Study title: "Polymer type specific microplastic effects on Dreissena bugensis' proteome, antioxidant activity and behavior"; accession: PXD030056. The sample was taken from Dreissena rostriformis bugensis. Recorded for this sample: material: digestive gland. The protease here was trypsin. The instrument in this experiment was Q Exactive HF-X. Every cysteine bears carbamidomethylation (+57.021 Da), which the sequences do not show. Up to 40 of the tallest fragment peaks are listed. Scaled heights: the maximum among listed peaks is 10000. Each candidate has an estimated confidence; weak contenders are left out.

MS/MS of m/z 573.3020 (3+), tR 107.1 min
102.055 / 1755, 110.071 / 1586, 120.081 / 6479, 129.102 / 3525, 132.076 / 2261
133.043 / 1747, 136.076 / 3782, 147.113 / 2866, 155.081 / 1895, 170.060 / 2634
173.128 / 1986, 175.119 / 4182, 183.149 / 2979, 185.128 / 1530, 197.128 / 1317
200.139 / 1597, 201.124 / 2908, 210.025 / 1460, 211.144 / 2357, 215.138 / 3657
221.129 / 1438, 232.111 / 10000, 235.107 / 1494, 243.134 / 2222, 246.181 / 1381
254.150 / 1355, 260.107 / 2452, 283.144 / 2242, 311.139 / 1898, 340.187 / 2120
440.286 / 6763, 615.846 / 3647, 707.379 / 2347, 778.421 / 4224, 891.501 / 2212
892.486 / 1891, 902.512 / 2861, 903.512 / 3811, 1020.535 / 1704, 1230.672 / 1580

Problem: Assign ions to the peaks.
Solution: 147.11 is y1+ +K | 707.38 is y5+ | 778.42 is y6+ +A | 891.50 is y7+ +L | 1020.54 is y8+ +E | 1230.67 is y10+ +PL | 615.85 is y10++ | 260.11 is b2+ +CV | 129.10 is y1-H2O+ | 133.04 is a1+ | 232.11 is a2+ | 340.19 is internal-EPL | 102.06 is imm(E) | 120.08 is imm(F)

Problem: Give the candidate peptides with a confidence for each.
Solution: CVVEPLELAQEFRK [99%]

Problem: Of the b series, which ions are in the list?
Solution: b2.